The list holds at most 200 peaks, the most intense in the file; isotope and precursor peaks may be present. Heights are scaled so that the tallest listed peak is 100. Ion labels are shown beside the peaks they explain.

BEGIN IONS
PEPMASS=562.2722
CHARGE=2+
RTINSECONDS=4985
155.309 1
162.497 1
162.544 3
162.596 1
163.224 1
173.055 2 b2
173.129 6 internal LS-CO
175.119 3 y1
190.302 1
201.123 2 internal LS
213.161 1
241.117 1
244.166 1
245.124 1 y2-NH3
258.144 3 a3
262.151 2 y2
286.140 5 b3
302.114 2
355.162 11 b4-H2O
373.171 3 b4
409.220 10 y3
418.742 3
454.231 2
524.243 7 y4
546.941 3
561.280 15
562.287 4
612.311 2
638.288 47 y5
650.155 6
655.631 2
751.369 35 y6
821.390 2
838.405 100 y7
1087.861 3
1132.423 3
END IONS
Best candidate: DGLSINDFSR
Match probability: 99%
Other possibilities: none found
Modifications: none; Chemical formula: C47H74N14O18; Theoretical neutral mass: 1122.5306 Da; Explained intensity: 80%; Precursor neutral mass: 1122.530 Da

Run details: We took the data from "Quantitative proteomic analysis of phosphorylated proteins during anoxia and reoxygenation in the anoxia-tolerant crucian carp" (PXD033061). Sample species: Carassius carassius. Sample conditions: material: brain; extract: phosphopeptides (TiO2 enrichment). Digestion enzyme: trypsin. Data acquired on Q Exactive.